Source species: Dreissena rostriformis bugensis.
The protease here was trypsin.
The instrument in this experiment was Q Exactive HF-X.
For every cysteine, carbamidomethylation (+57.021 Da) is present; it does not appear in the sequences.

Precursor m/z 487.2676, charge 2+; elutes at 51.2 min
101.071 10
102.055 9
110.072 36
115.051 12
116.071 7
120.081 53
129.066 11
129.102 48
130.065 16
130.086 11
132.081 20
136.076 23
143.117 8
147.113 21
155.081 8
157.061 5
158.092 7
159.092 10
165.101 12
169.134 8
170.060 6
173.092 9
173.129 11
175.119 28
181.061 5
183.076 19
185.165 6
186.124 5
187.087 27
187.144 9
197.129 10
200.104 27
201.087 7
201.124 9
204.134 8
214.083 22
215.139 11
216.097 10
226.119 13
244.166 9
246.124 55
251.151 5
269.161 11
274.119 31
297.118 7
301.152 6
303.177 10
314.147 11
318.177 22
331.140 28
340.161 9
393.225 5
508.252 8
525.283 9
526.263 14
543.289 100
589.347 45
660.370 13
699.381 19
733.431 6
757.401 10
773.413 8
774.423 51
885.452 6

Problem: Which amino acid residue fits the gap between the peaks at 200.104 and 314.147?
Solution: The spacing of 114.043 matches asparagine (N), whose residue mass is 114.043.

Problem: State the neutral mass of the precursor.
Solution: Mass (neutral) 972.521 Da, computed as (m/z − 1.00728) × 2.

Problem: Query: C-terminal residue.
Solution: Arginine, symbol R.

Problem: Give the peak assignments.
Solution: 175.12 [y1], 393.23 [y3], 589.35 [y5], 774.42 [y7], 200.10 [b2], 314.15 [b3], 158.09 [y1-NH3], 757.40 [y7-NH3], 885.45 [y8-NH3], 183.08 [b2-NH3], 297.12 [b3-NH3], 101.07 [Imm-Q], 120.08 [Imm-F]

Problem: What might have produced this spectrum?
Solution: AQNAPVAFR
ID confidence: strong
Other possibilities: none in contention

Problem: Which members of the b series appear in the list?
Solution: b2 and b3.

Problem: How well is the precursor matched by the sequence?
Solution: The calculated m/z is 487.2643, so the error is +6.7 ppm.